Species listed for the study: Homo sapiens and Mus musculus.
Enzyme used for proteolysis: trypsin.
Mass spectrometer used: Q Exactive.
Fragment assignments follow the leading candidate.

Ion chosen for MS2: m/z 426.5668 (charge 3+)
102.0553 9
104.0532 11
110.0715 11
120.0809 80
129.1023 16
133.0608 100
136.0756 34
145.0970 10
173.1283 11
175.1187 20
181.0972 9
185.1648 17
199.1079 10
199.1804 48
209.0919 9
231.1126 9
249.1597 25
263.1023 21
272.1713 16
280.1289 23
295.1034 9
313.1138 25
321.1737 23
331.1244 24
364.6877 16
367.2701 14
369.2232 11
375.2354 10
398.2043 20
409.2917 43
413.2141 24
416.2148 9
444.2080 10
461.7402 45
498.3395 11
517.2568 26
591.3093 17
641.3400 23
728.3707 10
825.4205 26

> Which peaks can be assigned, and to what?
102.0553 imm(E); 110.0715 imm(H); 175.1187 y1; 199.1804 a2; 364.6877 y6++; 375.2354 y3; 413.2141 y7++; 461.7402 y8++; 517.2568 y9-H2O++; 591.3093 y5; 728.3707 y6; 825.4205 y7

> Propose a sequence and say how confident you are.
LIEPPHTDSLR (0.99)

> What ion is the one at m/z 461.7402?
Peak m/z 461.7402 -> y8++: the last 8 residues (PPHTDSLR), charge 2+.